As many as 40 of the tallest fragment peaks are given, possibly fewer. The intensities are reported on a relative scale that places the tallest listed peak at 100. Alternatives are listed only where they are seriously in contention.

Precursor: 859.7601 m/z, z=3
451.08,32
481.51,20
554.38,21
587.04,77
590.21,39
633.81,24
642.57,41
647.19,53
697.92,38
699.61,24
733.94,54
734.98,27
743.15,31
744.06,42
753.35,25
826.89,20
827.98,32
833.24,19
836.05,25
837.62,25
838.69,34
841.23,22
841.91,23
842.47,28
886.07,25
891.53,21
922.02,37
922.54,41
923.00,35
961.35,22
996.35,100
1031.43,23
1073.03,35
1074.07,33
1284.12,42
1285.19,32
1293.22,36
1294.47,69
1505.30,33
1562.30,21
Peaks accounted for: 587.04: y5 | 733.94: y6 | 1073.03: y9 | 1284.12: y11 | 642.57: y11++ | 699.61: y12++ | 743.15: b4 | 961.35: b6 | 554.38: b7++ | 1293.22: b9 | 922.54: b14++ | 996.35: b15++ | 633.81: y11-H2O++ or y11-NH3++ | 1285.19: y11 13C
Top candidate: (tmtpro)-DPIIFAM(ox)ANPNPEIM(ox)PEDAR [probable, 90%]
Molecular formula: C106[13C]7H178N26[15N]2O36S2
Calculated monoisotopic mass: 2576.2576 Da
Matched intensity: 42%
Bonds covered: 8 of 19
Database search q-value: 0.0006
Residues the ladder does not order: D1-I4, F5-A6, P10-N11, P12-I14, P16-R20

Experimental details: Organism(s): Bacillus phage SPO1. Cleavage enzyme: trypsin. Instrument: Orbitrap Eclipse (fragmentation by CID). Fragment m/z values are accurate only to about 0.5.